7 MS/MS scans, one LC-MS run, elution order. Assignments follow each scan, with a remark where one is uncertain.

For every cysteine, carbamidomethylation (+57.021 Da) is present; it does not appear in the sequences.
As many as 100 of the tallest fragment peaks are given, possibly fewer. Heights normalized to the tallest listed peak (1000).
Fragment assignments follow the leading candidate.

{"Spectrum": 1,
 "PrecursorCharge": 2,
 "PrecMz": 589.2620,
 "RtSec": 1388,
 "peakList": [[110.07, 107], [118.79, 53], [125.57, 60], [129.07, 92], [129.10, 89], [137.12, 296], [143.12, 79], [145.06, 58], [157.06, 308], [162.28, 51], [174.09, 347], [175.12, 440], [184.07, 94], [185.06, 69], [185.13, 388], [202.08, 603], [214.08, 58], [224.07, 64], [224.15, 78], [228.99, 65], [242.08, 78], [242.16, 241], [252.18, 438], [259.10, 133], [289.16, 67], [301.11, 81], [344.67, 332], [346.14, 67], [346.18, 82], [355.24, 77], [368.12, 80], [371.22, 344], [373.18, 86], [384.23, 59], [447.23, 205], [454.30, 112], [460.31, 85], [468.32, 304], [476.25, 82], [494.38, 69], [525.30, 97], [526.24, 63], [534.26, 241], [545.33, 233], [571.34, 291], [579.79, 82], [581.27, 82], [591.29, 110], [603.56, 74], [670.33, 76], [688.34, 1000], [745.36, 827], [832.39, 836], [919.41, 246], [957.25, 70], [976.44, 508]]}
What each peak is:
175.12 → y1 +R
289.16 → y2 +N
346.18 → y3 +G
447.23 → y4 +T
534.26 → y5 +S
591.29 → y6 +G
688.34 → y7 +P
344.67 → y7++
745.36 → y8 +G
373.18 → y8++
832.39 → y9 +S
919.41 → y10 +S
976.44 → y11 +G
202.08 → b2 +NS
259.10 → b3 +G
346.14 → b4 +S
670.33 → y7-H2O
184.07 → b2-H2O
185.06 → b2-NH3
242.08 → b3-NH3
174.09 → a2
145.06 → int. SG
Peptide: NSGSSGPGSTGNR
Match probability: 0.99
Competing matches: none close
Error: -2.1 ppm | Protein: Fibrinogen alpha chain (FGA, P02671) | Precursor neutral mass: 1176.509 Da

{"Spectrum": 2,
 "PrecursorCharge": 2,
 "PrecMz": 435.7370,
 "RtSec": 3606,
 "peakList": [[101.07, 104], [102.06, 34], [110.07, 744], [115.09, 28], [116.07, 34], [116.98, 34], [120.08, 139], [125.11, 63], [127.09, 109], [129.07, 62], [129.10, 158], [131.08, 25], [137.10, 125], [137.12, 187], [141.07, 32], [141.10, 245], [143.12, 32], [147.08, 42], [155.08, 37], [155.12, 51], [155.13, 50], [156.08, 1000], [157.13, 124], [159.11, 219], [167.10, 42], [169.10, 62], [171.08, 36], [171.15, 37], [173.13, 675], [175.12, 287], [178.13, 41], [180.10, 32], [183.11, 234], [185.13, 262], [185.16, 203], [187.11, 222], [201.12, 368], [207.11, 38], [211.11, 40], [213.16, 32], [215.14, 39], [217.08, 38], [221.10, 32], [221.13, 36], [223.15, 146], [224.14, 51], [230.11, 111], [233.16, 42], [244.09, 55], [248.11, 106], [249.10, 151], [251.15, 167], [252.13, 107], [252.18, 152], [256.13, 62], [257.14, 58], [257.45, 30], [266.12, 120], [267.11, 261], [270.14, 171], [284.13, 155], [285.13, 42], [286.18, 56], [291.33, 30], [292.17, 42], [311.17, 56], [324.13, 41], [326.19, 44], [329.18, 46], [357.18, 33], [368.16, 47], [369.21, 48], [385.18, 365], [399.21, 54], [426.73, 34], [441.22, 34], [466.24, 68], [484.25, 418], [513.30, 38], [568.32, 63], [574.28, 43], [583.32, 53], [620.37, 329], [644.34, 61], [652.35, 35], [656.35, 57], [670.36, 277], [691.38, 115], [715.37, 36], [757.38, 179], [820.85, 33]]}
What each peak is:
156.08 → y1 +H
284.13 → y2 +Q
385.18 → y3 +T
484.25 → y4 +V
583.32 → y5 +V
670.36 → y6 +S
757.38 → y7 +S
201.12 → b2 +LS
266.12 → y2-H2O
267.11 → y2-NH3
368.16 → y3-NH3
466.24 → y4-H2O
652.35 → y6-H2O
183.11 → b2-H2O
270.14 → b3-H2O
369.21 → b4-H2O
173.13 → a2
426.73 → p-H2O++
159.11 → int. SV-CO
169.10 → int. SV-H2O
187.11 → int. SV
230.11 → int. TQ
286.18 → int. SVV
311.17 → int. VTQ-H2O
329.18 → int. VTQ
101.07 → imm(Q)
110.07 → imm(H)
Peptide: LSSVVTQH
Match probability: 0.99
Competing matches: none close
Error: -1.4 ppm | Protein: Tyrosine--tRNA ligase, cytoplasmic (YARS1, P54577) | Precursor neutral mass: 869.459 Da

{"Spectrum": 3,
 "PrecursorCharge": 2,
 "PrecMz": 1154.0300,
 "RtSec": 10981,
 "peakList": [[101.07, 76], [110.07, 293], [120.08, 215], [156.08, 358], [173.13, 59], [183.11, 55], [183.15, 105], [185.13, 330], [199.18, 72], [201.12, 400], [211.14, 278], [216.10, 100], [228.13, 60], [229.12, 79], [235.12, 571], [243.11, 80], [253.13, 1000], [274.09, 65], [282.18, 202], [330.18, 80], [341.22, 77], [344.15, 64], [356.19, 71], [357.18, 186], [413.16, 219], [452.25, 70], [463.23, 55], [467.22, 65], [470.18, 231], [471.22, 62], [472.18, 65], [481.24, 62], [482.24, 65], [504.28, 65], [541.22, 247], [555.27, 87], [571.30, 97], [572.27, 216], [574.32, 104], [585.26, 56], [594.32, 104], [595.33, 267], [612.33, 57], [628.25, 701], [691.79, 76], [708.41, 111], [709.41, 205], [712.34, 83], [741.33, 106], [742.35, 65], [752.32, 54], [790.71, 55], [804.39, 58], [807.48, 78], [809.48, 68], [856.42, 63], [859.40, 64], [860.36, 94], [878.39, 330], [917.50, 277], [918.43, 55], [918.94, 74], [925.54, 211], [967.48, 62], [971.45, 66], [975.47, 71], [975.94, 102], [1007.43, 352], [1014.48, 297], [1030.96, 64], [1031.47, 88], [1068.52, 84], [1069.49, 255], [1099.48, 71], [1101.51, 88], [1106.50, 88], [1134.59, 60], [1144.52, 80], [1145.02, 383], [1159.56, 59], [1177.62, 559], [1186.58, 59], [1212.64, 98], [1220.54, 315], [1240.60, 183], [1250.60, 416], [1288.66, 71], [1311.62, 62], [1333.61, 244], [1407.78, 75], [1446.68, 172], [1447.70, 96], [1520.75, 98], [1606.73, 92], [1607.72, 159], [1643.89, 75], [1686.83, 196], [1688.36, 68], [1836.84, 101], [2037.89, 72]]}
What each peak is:
156.08 → y1 +H
253.13 → y2 +P
413.16 → y3 +C
470.18 → y4 +G
541.22 → y5 +A
628.25 → y6 +S
741.33 → y7 +L
878.39 → y8 +H
1007.43 → y9 +E
1106.50 → y10 +V
1220.54 → y11 +N
1333.61 → y12 +L
1606.73 → y14 +CL
918.43 → y16++ +TQ
975.47 → y17++ +N
229.12 → b2 +DI
357.18 → b3 +Q
471.22 → b4 +N
572.27 → b5 +T
860.36 → b7 +QC
918.94 → b16++
235.12 → y2-H2O
859.40 → y15-NH3++
1030.96 → y18-NH3++
1068.52 → b9-H2O
1069.49 → b9-NH3
201.12 → a2
1144.52 → p-H2O++
1145.02 → p-NH3++
216.10 → int. NT
228.13 → int. LN
243.11 → int. QN
341.22 → int. LLN
344.15 → int. QNT
356.19 → int. IQN
467.22 → int. EHLS
101.07 → imm(Q)
110.07 → imm(H)
1607.72 → y14 isotope
Peptide: DIQNTQCLLNVEHLSAGCPH isolated at M+1
Match probability: 0.55
Competing matches: DIQNTQCLLN(deam)VEHLSAGCPH (prob. 0.15); DIQNTQ(deam)CLLNVEHLSAGCPH (prob. 0.15)
Protein: Staphylococcal nuclease domain-containing protein 1 (SND1, Q7KZF4) | Precursor neutral mass: 2306.045 Da (M+1 peak)

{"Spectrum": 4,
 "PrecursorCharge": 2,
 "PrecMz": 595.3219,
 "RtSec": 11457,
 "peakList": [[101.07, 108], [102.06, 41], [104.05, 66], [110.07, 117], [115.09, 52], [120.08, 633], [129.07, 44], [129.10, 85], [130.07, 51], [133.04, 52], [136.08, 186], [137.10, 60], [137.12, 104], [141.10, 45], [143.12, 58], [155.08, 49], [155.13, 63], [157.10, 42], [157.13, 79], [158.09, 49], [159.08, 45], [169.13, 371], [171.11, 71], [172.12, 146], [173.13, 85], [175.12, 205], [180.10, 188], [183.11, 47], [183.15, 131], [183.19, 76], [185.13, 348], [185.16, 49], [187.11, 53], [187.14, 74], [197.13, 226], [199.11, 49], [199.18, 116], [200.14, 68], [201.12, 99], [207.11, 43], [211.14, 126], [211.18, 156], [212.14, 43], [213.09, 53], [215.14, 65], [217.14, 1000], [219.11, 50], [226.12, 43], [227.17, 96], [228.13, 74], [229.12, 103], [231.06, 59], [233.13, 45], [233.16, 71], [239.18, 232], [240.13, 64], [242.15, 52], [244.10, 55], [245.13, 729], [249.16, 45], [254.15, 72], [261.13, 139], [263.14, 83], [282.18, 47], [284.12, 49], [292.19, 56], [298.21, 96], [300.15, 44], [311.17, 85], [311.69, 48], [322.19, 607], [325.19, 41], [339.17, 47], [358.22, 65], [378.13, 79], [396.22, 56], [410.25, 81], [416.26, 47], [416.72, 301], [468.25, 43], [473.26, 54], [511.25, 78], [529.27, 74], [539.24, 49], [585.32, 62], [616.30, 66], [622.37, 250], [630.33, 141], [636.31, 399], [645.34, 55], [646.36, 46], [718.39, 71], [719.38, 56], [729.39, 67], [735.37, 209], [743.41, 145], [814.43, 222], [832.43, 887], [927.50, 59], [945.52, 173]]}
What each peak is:
175.12 → y1 +R
322.19 → y2 +F
636.31 → y6
735.37 → y7 +V
832.43 → y8 +P
416.72 → y8++
945.52 → y9 +L
473.26 → y9++
245.13 → b2 +MI
358.22 → b3 +L
158.09 → y1-NH3
217.14 → a2
101.07 → int. GA-CO
129.07 → int. GA
129.10 → int. VG-CO
157.10 → int. VG
169.13 → int. PV-CO
183.15 → int. LP-CO
197.13 → int. PV
199.18 → int. IL-CO
211.14 → int. LP
227.17 → int. IL
228.13 → int. VGA
254.15 → int. PVG
325.19 → int. PVGA
396.22 → int. PVGAA
511.25 → int. PVGAAN(deam)
104.05 → imm(M)
120.08 → imm(F)
Peptide: MILPVGAAN(deam)FR
Match probability: 0.99
Competing matches: none close
Error: -2.7 ppm | Protein: Alpha-enolase (ENO1, P06733) | Precursor neutral mass: 1188.629 Da

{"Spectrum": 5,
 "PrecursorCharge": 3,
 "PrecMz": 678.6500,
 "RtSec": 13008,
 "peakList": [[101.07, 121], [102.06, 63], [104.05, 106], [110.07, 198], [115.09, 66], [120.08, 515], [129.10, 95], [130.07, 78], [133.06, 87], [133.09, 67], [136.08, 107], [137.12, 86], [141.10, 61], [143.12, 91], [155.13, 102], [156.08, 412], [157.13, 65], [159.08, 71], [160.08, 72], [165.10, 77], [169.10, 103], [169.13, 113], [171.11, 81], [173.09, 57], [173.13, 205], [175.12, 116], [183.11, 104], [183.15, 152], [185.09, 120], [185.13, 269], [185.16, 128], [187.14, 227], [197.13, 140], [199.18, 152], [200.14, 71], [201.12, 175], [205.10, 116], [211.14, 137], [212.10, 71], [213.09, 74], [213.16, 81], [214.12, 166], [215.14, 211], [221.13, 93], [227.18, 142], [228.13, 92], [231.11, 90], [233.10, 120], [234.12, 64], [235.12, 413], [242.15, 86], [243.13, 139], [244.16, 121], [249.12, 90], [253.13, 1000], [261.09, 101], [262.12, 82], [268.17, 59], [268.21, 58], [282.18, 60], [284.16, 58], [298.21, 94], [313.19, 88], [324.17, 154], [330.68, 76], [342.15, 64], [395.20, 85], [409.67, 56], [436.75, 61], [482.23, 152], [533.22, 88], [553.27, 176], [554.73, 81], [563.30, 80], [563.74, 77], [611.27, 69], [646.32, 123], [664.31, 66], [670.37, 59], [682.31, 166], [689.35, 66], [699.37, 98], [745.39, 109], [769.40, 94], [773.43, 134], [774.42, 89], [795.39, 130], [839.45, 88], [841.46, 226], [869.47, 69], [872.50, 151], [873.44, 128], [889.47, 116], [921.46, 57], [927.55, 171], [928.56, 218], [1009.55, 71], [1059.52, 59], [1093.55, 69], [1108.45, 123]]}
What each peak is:
156.08 → y1 +H
253.13 → y2 +P
324.17 → y3 +A
395.20 → y4 +A
482.23 → y5 +S
553.27 → y6 +A
682.31 → y7 +E
795.39 → y8 +L
233.10 → b2 +MT
235.12 → y2-H2O
664.31 → y7-H2O
533.22 → b6-H2O
1108.45 → b12-H2O
205.10 → a2
262.12 → a3
102.06 → imm(E)
104.05 → imm(M)
110.07 → imm(H)
120.08 → imm(F)
Peptide: MTGGGFGGCTVTLLEASAAPH
Match probability: 0.90
Competing matches: none close
Error: -3.2 ppm | Protein: Galactokinase (GALK1, P51570) | Precursor neutral mass: 2032.928 Da

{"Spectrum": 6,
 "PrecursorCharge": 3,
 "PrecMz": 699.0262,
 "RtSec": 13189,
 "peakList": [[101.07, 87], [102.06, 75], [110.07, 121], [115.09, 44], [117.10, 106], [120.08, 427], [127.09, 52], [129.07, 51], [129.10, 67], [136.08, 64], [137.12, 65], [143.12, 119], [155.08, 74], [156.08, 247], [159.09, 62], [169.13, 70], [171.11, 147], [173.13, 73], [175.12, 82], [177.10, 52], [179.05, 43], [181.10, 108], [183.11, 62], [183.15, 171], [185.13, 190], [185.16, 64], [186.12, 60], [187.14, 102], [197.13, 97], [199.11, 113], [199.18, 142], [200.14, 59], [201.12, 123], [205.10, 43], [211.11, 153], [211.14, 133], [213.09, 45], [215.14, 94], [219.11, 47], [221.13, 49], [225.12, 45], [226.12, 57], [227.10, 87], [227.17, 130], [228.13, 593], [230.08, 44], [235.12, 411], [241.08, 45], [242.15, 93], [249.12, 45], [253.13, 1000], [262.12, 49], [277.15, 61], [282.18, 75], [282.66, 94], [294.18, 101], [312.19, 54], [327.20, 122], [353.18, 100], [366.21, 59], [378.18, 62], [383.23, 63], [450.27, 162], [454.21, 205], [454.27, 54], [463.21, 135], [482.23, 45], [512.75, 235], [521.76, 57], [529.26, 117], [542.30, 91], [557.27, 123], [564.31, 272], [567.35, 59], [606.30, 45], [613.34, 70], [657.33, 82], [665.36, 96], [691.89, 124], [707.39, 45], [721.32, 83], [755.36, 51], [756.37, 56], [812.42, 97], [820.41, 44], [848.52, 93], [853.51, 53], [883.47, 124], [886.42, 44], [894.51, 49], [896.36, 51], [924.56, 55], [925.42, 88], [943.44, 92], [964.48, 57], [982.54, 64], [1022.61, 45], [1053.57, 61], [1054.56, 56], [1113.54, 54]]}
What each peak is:
156.08 → y1 +H
253.13 → y2 +P
366.21 → y3 +I
564.31 → y5 +PT
282.66 → y5++
665.36 → y6 +T
812.42 → y7 +F
883.47 → y8 +A
982.54 → y9 +V
1053.57 → y10 +A
228.13 → b2 +VQ
327.20 → b3 +V
529.26 → b5 +SD
755.36 → b7 +PE
943.44 → b9 +ST
1113.54 → b11 +VA
235.12 → y2-H2O
211.11 → b2-NH3
925.42 → b9-H2O
200.14 → a2
242.15 → int. AVA
294.18 → int. PTI-H2O
312.19 → int. PTI
101.07 → imm(Q)
102.06 → imm(E)
110.07 → imm(H)
120.08 → imm(F)
Peptide: VQVSDPESTVAVAFTPTIPH
Match probability: 0.99
Competing matches: none close
Error: -3.1 ppm | Protein: Cytosolic iron-sulfur assembly component 2B (CIAO2B, Q9Y3D0) | Precursor neutral mass: 2094.057 Da

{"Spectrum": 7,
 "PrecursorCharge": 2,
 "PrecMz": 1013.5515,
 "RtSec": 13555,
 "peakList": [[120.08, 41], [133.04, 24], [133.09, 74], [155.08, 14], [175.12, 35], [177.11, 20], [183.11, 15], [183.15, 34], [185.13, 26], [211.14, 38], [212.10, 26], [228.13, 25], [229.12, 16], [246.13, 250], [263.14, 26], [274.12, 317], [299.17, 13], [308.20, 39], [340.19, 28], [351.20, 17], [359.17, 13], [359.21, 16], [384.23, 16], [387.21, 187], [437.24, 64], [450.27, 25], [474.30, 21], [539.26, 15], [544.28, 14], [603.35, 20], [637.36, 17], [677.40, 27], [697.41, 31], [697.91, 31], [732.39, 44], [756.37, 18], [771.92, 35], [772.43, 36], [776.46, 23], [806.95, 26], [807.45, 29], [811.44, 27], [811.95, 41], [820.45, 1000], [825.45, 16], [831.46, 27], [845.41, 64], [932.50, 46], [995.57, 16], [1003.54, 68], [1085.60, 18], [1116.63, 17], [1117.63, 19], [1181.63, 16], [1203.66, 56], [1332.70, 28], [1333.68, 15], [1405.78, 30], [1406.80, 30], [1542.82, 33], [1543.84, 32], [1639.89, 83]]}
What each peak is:
175.12 → y1 +R
474.30 → y4 +TVV
603.35 → y5 +E
732.39 → y6 +E
831.46 → y7 +V
932.50 → y8 +T
1003.54 → y9 +A
1116.63 → y10 +L
1203.66 → y11 +S
1332.70 → y12 +E
771.92 → y14++ +PL
1639.89 → y15 +P
820.45 → y15++
274.12 → b2 +CL
387.21 → b3 +L
811.44 → y15-H2O++
133.04 → a1
246.13 → a2
359.21 → a3
183.15 → int. LP-CO
185.13 → int. LA
211.14 → int. LP
229.12 → int. VE
308.20 → int. LPP
340.19 → int. PLE
437.24 → int. PPLE
637.36 → int. PPLESL
772.43 → y14++ isotope
811.95 → y15-H2O++ isotope
1117.63 → y10 isotope
Peptide: CLLPPLESLATVEETVVR
Match probability: 0.99
Competing matches: none close
Error: +3.4 ppm | Protein: Serine/threonine-protein phosphatase 2A 65 kDa regulatory subunit A alpha isoform (PPP2R1A, P30153) | Precursor neutral mass: 2025.088 Da

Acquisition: The sample was obtained from Homo sapiens. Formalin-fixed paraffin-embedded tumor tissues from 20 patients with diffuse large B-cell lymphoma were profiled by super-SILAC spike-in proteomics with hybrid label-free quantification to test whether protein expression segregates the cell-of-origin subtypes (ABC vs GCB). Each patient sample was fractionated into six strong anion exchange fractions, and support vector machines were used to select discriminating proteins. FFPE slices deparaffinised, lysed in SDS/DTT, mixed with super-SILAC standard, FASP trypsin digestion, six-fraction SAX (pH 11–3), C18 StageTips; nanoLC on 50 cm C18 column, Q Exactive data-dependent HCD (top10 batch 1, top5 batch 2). The fragmentation method was HCD.